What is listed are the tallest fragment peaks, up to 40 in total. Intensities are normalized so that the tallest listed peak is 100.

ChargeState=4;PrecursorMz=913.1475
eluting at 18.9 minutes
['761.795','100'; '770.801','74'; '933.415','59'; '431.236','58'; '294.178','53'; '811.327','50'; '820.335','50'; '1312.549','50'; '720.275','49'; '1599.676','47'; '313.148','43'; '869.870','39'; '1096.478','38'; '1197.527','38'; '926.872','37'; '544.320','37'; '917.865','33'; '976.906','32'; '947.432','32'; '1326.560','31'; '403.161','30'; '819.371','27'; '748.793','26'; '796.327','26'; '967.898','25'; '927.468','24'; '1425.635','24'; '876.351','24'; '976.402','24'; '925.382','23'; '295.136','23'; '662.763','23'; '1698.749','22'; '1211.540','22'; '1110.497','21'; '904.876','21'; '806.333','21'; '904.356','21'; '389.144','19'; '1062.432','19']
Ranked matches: not identified
Measured neutral mass: 3648.561 Da

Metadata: The sample derives from Homo sapiens. Sample conditions: strain: MDA-MB-231; material: cell lysate; genotype: stable Flag-NUSAP1 expression; health: triple-negative breast cancer; treatment: MG132; dose: 10 µM; time: 6 h; extract: anti-Flag immunoprecipitation. The sample was digested using trypsin. Measured on Q Exactive HF (HCD).